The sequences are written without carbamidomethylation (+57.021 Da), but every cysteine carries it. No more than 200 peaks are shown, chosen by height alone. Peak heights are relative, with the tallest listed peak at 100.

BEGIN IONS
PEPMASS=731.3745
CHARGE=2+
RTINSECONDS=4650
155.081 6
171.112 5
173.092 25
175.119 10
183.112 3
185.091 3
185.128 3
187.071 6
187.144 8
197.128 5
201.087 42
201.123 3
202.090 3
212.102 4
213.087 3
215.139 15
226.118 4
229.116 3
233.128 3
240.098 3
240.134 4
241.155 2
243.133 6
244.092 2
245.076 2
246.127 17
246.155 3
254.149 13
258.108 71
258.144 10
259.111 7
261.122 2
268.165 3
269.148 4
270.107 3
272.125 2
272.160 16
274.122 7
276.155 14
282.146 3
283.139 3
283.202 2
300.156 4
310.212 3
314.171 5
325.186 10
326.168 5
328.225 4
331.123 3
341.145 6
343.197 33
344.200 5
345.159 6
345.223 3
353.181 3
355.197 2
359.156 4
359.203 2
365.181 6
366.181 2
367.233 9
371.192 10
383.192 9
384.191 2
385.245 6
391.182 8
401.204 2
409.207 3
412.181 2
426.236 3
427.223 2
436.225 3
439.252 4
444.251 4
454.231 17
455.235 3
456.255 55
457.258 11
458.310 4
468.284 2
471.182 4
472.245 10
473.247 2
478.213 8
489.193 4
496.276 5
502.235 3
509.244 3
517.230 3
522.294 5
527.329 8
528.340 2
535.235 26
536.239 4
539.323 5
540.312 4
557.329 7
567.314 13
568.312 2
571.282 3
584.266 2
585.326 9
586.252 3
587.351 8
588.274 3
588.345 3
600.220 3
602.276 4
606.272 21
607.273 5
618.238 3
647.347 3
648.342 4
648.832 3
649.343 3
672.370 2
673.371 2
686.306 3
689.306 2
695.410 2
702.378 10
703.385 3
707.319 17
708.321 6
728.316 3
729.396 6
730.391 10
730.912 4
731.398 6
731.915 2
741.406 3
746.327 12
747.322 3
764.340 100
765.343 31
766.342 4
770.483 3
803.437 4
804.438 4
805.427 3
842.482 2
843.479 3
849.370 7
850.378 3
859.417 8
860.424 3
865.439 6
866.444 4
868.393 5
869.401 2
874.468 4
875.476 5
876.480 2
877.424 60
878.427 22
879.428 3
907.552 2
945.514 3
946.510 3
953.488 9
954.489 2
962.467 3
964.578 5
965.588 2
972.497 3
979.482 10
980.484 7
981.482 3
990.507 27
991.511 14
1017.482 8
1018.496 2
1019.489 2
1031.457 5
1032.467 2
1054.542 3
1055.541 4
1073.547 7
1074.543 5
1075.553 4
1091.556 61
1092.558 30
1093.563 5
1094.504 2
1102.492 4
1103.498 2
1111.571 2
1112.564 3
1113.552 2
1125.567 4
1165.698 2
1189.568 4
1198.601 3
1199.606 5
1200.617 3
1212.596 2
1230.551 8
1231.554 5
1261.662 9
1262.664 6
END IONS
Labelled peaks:
mz,ion
276.16,y2
391.18,y3
478.21,y4
535.24,y5
606.27,y6
707.32,y7
764.34,y8
877.42,y9
990.51,y10
1091.56,y11
1261.66,y13
201.09,b2
258.11,b3
371.19,b4
472.25,b5
585.33,b6
258.14,y2-H2O
689.31,y7-H2O
345.16,y7-H2O^2
746.33,y8-H2O
859.42,y9-H2O
972.50,y10-H2O
1073.55,y11-H2O
240.10,b3-H2O
353.18,b4-H2O
454.23,b5-H2O
567.31,b6-H2O
173.09,a2
343.20,a4
557.33,a6
171.11,GI internal
187.07,EG internal
187.14,IT-CO internal
197.13,IT-H2O internal
215.14,IT internal
245.08,DE internal
254.15,GIT-H2O internal
272.16,GIT internal
282.15,EGI-H2O internal
300.16,EGI internal
310.21,ITL-H2O internal
328.23,ITL internal
331.12,AGSD internal
385.25,GITL internal
401.20,EGIT internal
202.09,b2 iso1
259.11,b3 iso1
344.20,a4 iso1
455.24,b5-H2O iso1
473.25,b5 iso1
536.24,y5 iso1
568.31,b6-H2O iso1
607.27,y6 iso1
708.32,y7 iso1
765.34,y8 iso1
766.34,y8 iso2
860.42,y9-H2O iso1
878.43,y9 iso1
879.43,y9 iso2
991.51,y10 iso1
1074.54,y11-H2O iso1
1075.55,y11-H2O iso2
1092.56,y11 iso1
1093.56,y11 iso2
1262.66,y13 iso1
What it could be:
  AEGITLIGTAGSDEK, very strong, 99%
Formula: C61H104N16O25; Calculated monoisotopic mass: 1460.7359 Da; Error: -1.0 ppm; Share of listed intensity explained: 60%; Backbone bonds with an ion: 12 of 14; Protein: Quinone oxidoreductase, putative (SPO0232, Q5LX26); Residues: 165-179; Neutral mass: 1460.734 Da
Another precursor seems to contribute: LEAAEAAGVLSASGGR/2 at m/z 729.88, with y1 175.12, b2 243.13, b3 314.17, y7 647.35, y9 803.44, y10 874.47, y11 945.51

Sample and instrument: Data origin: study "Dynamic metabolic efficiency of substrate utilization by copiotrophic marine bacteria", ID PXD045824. Species listed for the study: Alteromonas macleodii and Ruegeria pomeroyi DSS-3. Sample conditions: strain: DSS-3; material: cells; medium: acetate. enzyme=trypsin. The peptides were measured on Orbitrap Fusion.